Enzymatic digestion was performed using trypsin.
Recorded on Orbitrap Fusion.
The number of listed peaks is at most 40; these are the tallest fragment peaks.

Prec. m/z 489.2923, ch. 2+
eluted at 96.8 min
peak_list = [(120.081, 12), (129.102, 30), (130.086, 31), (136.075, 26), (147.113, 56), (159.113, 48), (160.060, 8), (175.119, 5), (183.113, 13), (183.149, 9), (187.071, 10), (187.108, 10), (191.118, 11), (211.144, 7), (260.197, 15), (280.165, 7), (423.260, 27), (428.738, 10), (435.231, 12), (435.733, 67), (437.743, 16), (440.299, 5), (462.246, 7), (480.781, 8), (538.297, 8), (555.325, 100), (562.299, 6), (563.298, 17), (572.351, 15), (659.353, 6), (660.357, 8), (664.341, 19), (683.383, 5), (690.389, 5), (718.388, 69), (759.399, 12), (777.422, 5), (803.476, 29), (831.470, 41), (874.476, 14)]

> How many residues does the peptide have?
The peptide has 8 residues.

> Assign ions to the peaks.
147.113 -> y1, 260.197 -> y2, 423.260 -> y3, 440.299 -> b4, 555.325 -> b5, 718.388 -> b6, 831.470 -> b7, 129.102 -> y1-H2O, 130.086 -> y1-NH3, 690.389 -> a6, 803.476 -> a7, 480.781 -> p-NH3++, 136.075 -> imm. Y

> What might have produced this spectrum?
RGLLDYLK
How sure: very high, 99%

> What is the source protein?
Small ribosomal subunit protein uS15 (rpsO, A0A3E2VDE5, Enterocloster citroniae), residues 63 to 70; number of other genes with the same peptide: 2.

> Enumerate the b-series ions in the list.
b4, b5, b6 and b7.

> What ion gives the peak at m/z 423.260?
Ion: y3. m/z: 423.260. Corresponds to the last 3 residues (YLK), charge 1+.